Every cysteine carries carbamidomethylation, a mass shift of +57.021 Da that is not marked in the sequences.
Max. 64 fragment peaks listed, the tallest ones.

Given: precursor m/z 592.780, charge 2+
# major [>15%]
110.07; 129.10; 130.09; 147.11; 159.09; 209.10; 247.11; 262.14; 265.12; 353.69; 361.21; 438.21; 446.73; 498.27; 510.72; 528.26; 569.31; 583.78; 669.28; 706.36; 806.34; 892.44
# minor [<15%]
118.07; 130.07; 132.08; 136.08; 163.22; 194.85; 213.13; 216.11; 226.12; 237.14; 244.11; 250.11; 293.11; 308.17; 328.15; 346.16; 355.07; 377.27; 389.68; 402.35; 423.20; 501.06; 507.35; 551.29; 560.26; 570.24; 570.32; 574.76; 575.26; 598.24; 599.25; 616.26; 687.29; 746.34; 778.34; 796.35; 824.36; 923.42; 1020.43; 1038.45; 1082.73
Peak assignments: precursor-H2O^2 at 583.78, a2 at 265.12, immonium W at 159.09, y6 at 706.36, y2 at 262.14, y5 at 569.31, y4 at 498.27, y7^2 at 446.73, y7 at 892.44, y1 at 147.11, y1-H2O at 129.10, immonium H at 110.07, b6-H2O at 806.34, y6^2 at 353.69, internal HA at 209.10, y3 at 361.21, b5-H2O at 669.28, y8^2 at 528.26, y1-NH3 at 130.09, y7-NH3^2 at 438.21, b8-H2O^2 at 510.72, internal AHV at 308.17, b8-H2O at 1020.43, b5 at 687.29, internal AHVD at 423.20, immonium Y at 136.08, b2 at 293.11, b7 at 923.42, b4 at 616.26, b6 at 824.36, a6 at 796.35, b8 at 1038.45, b4-H2O at 598.24, y5-H2O at 551.29, internal HAH at 346.16, internal HV at 237.14
Peptide candidates:
#1 EYWHAHVDK, 0.99
Calculated monoisotopic mass: 1183.5411 Da
Matched intensity: 82%
Protein match: 2-oxoglutarate and iron-dependent oxygenase domain-containing protein 3 (OGFOD3, Q6PK18)
Residues: 225-233
Organism: Homo sapiens

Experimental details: Organism of origin: Homo sapiens. For these spectra the fragmentation method was HCD.